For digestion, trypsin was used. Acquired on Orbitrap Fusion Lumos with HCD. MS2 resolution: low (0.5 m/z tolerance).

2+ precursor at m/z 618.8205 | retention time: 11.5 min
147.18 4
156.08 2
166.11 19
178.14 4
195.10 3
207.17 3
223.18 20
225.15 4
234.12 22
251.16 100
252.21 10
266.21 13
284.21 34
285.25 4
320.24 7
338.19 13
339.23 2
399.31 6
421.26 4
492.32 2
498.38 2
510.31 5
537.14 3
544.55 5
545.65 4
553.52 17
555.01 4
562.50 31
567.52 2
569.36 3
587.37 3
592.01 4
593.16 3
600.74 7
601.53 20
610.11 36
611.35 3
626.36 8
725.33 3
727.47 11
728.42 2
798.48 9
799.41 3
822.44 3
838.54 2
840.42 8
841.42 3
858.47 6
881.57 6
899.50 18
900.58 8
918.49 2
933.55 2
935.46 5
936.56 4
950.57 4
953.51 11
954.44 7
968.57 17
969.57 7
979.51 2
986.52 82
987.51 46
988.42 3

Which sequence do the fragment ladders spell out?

A precursor at m/z 618.8205 with charge 2+ means a neutral mass of 1235.626 Da.

y ions: C-terminus first, starting mass water plus a proton (19.018):
y1 147.18: +128.16 = K/Q
y2 284.21: +137.03 = H
y3 399.31: +115.10 = D
y5 569.36: +170.05 = a gap that fits A + V, or G + L/I (order open)
y6 626.36: +57.00 = G
y7 727.47: +101.11 = T
y8 798.48: +71.01 = A
y9 899.50: +101.02 = T
y10 986.52: +87.02 = S
End of the y ladder to MH+: 250.11 = a gap that fits C + F, or C + M(+15.99), or H + L/I, or S + Y (order open)

b ions: N-terminus first, starting mass one proton (1.007):
b2 251.16: +250.15 = a gap that fits C + F, or C + M(+15.99), or H + L/I, or S + Y (order open)
b3 338.19: +87.03 = S
b5 510.31: +172.12 = a gap that fits A + T, or D + G (order open)
b6 611.35: +101.04 = T
b? 725.33: +113.98 = perhaps N, or G + G
b? 838.54: +113.21 = L/I
b? 953.51: +114.97 = D
MH+ less water exceeds the last b ion by 265.11, corresponding to a gap that fits H + K/Q (order open)

Between the cleavages of b 725.33 and y 569.36, by the precursor mass: 57.05 = G

Sequence with mass gaps: [gap 250.15]STATGGLDH(K/Q). Any L could be I.

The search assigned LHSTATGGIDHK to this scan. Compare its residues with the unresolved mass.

LH accounts for the 250.15 gap (calc. 250.143).
Its calculated mass is 1235.626 Da, and the precursor gives 1235.626.

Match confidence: 0.99
Identified fragments:
| m/z | ion |
|---|---|
| 147.18 | y1+ |
| 223.18 | a2+ |
| 234.12 | b2-NH3+ |
| 251.16 | b2+ |
| 266.21 | y2-H2O+ |
| 284.21 | y2+ |
| 320.24 | b3-H2O+ |
| 338.19 | b3+ |
| 399.31 | y3+ |
| 421.26 | b4-H2O+ |
| 492.32 | b5-H2O+ |
| 510.31 | b5+ |
| 553.52 | y11-H2O++ |
| 562.50 | y11++ |
| 569.36 | y5+ |
| 610.11 | prec-H2O++ |
| 611.35 | b6+ |
| 626.36 | y6+ |
| 725.33 | b8+ |
| 727.47 | y7+ |
| 728.42 | y7+ iso1 |
| 798.48 | y8+ |
| 799.41 | y8+ iso1 |
| 838.54 | b9+ |
| 881.57 | y9-H2O+ |
| 899.50 | y9+ |
| 900.58 | y9+ iso1 |
| 935.46 | b10-H2O+ |
| 953.51 | b10+ |
| 954.44 | b10+ iso1 |
| 968.57 | y10-H2O+ |
| 986.52 | y10+ |
| 987.51 | y10+ iso1 |